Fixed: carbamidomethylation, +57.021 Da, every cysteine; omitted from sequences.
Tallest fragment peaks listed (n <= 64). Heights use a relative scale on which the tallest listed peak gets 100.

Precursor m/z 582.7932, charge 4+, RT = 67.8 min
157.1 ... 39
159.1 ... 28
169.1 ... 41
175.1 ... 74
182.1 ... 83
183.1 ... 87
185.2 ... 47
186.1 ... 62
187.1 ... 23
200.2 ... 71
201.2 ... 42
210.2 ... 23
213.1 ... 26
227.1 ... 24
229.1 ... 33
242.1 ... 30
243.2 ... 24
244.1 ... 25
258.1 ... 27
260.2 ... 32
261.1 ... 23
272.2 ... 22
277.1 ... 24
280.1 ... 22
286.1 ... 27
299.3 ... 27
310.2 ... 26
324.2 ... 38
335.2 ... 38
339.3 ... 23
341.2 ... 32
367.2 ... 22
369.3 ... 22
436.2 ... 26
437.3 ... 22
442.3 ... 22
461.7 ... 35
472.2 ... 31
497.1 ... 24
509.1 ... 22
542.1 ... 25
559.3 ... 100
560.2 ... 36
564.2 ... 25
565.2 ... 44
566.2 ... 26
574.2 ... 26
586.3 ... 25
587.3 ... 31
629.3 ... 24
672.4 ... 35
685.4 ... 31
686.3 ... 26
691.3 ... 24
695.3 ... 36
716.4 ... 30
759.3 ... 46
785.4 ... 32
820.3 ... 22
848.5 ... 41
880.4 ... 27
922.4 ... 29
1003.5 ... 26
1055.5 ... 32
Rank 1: QVALDQQQRPIEYSISHCR (90%)
Mods: only the fixed ones; Molecular formula: C98H158N32O32S; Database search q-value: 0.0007; Protein match: HTH-type transcriptional regulator GgaR (ggaR, P0ACM7); Organism: Escherichia coli; Order not shown by the fragments: Q1-A3, L4-E12
Peak labels:
157.1 ... 39 y1-H2O
159.1 ... 28 unassigned
169.1 ... 41 unassigned
175.1 ... 74 y1
182.1 ... 83 unassigned
183.1 ... 87 unassigned
185.2 ... 47 unassigned
186.1 ... 62 unassigned
187.1 ... 23 unassigned
200.2 ... 71 a2
201.2 ... 42 unassigned
210.2 ... 23 b2-H2O
213.1 ... 26 unassigned
227.1 ... 24 unassigned
229.1 ... 33 unassigned
242.1 ... 30 unassigned
243.2 ... 24 unassigned
244.1 ... 25 unassigned
258.1 ... 27 unassigned
260.2 ... 32 unassigned
261.1 ... 23 unassigned
272.2 ... 22 unassigned
277.1 ... 24 unassigned
280.1 ... 22 y4++
286.1 ... 27 unassigned
299.3 ... 27 b3
310.2 ... 26 unassigned
324.2 ... 38 unassigned
335.2 ... 38 y2
339.3 ... 23 unassigned
341.2 ... 32 unassigned
367.2 ... 22 unassigned
369.3 ... 22 unassigned
436.2 ... 26 unassigned
437.3 ... 22 unassigned
442.3 ... 22 unassigned
461.7 ... 35 y7++
472.2 ... 31 y3
497.1 ... 24 unassigned
509.1 ... 22 unassigned
542.1 ... 25 unassigned
559.3 ... 100 y4
560.2 ... 36 y4 M+1
564.2 ... 25 unassigned
565.2 ... 44 unassigned
566.2 ... 26 unassigned
574.2 ... 26 unassigned
586.3 ... 25 unassigned
587.3 ... 31 unassigned
629.3 ... 24 unassigned
672.4 ... 35 y5
685.4 ... 31 unassigned
686.3 ... 26 unassigned
691.3 ... 24 unassigned
695.3 ... 36 unassigned
716.4 ... 30 unassigned
759.3 ... 46 y6
785.4 ... 32 b13++
820.3 ... 22 unassigned
848.5 ... 41 unassigned
880.4 ... 27 unassigned
922.4 ... 29 y7
1003.5 ... 26 unassigned
1055.5 ... 32 unassigned

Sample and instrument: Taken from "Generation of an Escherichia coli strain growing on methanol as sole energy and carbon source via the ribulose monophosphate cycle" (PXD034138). The origin of the sample is Escherichia coli. Experimental condition: material: cells. Enzymatic digestion was performed using trypsin. Mass spectrometer used: Orbitrap Fusion Lumos. Fragment masses are of low resolution, good to about 0.5 m/z.